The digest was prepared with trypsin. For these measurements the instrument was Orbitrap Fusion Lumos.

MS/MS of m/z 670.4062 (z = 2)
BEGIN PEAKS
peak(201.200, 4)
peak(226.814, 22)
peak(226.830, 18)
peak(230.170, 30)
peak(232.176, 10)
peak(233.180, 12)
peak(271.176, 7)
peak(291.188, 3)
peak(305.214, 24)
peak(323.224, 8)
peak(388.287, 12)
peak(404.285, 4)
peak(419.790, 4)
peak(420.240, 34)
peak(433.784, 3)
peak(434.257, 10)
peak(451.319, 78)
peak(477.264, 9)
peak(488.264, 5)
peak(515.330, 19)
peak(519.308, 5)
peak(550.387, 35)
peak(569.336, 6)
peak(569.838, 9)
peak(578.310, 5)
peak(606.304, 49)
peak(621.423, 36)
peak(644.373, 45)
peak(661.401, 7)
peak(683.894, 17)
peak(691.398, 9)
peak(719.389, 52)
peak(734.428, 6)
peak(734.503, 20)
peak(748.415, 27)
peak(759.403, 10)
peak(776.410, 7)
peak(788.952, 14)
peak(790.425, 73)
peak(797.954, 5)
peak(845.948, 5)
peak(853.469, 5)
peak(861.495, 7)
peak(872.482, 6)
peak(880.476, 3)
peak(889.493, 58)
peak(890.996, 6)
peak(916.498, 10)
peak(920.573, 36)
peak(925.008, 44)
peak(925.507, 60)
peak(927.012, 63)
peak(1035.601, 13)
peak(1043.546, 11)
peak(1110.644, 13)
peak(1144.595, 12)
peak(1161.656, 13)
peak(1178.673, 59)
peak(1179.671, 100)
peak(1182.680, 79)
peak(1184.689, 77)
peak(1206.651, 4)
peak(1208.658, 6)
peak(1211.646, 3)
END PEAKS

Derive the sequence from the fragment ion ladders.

Precursor at m/z 670.4062 and 2+, hence neutral mass 1338.798 Da.

y fragments, read from the C-terminus, starting with one water and one proton (19.018):
y1 451.319: +432.301 = K(+304.21)
y2 550.387: +99.068 = V
y3 621.423: +71.036 = A
y4 734.503: +113.080 = L/I
y ion 920.573: +186.070 = tentatively W, or A + D, or E + G, order unknown
Remaining mass between the last y ion and MH+: 419.23 = D with the terminal +304.21

From the N-terminus, the b series, with one proton (1.007) as its origin:
b1 420.240: +419.233 = D with the terminal +304.21
b2 477.264: +57.024 = G
b3 606.304: +129.040 = E
b4 719.389: +113.085 = L/I
b5 790.425: +71.036 = A
b6 889.493: +99.068 = V
What remains between the final b ion and the whole peptide (MH+, less water)? 432.30 = K(+304.21)

Answer: the peptide is [TMTpro]-DGELAVK[TMTpro], with calculated mass 1338.800 Da. Caveat: nothing in these steps tells L from I.

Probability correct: 99%
What each peak is: 305.214: whole tag, 420.240: b1, 451.319: y1, 477.264: b2, 550.387: y2, 578.310: a3, 606.304: b3, 621.423: y3, 661.401: parent-18^2, 691.398: a4, 719.389: b4, 734.503: y4, 790.425: b5, 861.495: a6, 889.493: b6, 920.573: y6
Probably mixed in: [TMTpro]-EK[TMTpro]TGNLDEVQIR (3+), giving 515.330: y4, 644.373: y5, 759.403: y6, 872.482: y7, 1043.546: y9, 1144.595: y10